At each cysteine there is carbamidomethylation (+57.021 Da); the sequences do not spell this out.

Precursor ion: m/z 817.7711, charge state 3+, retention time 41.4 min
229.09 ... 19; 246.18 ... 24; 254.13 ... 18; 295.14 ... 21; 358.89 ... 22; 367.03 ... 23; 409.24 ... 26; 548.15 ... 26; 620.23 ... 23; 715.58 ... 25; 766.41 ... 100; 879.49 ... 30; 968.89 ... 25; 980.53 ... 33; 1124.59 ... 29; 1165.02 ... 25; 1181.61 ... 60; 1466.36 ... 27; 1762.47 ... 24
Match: AIKNNLFGGGGLQGGSTITQQYVK
Est. probability: 90%
Modifications: none; Molecular formula: C108H175N31O34; Theoretical neutral mass: 2450.2918 Da; Share of listed intensity explained: 55%; Backbone bonds with an ion: 7 of 23; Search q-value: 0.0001; Species: Mycolicibacterium smegmatis; Precursor neutral mass: 2450.291 Da; Residues whose order the peaks leave open: A1-Q13, G15-S16, T19-Q21, V23-K24
Labelled peaks: 246.18 y2, 409.24 y3, 766.41 y6, 879.49 y7, 980.53 y8, 1124.59 y10, 1181.61 y11, 229.09 int. NN

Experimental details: Biological source: Mycolicibacterium smegmatis. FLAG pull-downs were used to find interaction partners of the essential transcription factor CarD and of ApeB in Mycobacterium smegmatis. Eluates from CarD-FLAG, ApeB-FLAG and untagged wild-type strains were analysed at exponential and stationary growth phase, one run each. Experimental condition: material: cells; genotype: ApeB-FLAG; treatment: anhydrotetracycline induction; dose: 10 ng/mL anhydrotetracycline; time: stationary phase (24 h); medium: Middlebrook 7H9 with 0.2% glycerol and 0.05% Tween 80; extract: anti-FLAG immunoprecipitation eluate. Proteins were subjected to digestion with trypsin. Instrument used: Orbitrap Fusion Lumos. Fragmentation used: HCD.